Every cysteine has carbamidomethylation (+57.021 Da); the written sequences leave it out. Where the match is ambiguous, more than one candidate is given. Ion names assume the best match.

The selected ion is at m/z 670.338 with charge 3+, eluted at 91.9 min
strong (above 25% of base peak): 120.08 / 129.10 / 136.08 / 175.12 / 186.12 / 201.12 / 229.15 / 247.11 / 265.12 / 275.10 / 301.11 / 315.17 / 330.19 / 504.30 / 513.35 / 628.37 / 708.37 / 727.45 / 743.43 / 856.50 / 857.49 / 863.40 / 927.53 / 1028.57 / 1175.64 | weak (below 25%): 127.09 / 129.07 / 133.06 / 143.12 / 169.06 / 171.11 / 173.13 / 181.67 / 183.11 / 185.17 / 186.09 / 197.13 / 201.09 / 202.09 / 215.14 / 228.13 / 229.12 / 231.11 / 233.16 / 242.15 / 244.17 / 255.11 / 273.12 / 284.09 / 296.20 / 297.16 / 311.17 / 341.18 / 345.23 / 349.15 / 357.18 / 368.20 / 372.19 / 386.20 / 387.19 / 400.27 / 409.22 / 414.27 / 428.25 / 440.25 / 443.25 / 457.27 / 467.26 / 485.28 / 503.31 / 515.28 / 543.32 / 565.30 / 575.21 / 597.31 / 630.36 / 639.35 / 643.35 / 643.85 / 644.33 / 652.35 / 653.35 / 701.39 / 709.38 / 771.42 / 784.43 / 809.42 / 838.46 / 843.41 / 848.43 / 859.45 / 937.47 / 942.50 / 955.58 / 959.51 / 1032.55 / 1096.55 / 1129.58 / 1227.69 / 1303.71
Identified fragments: 244.17 y2; 400.27 y3; 513.35 y4; 628.37 y5; 727.45 y6; 927.53 y8; 1028.57 y9; 1175.64 y10; 1303.71 y11; 652.35 y11^2; 129.10 y1-H2O; 643.35 y11-H2O^2; 643.85 y11-NH3^2; 275.10 b2-H2O; 575.21 b5-H2O; 265.12 a2; 301.11 int(GQD); 349.15 int(YGQ); 357.18 int(QDL); 120.08 F immonium; 136.08 Y immonium
Matches:
#1 EYGQDLQFTAEVDIRPK, 0.99
Modifications: none
Chemical formula: C89H137N23O30
Share of listed intensity explained: 31%
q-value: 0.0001
From protein: Trigger factor (tig, P9WG55)
Organism: Mycobacterium tuberculosis
Precursor neutral mass: 2007.992 Da
Order not shown by the fragments: E1-L6, A10-E11, P16-K17

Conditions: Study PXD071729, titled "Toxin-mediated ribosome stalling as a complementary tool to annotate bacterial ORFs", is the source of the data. Source species: Mycobacterium tuberculosis H37Rv. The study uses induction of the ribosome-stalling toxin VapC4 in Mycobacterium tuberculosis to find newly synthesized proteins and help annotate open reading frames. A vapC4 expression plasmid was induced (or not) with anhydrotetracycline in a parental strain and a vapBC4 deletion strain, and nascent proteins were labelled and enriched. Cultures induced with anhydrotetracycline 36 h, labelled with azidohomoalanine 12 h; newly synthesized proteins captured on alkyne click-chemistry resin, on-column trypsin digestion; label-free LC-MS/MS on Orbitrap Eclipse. Proteins were digested with trypsin. Note that the instrument was Orbitrap Eclipse.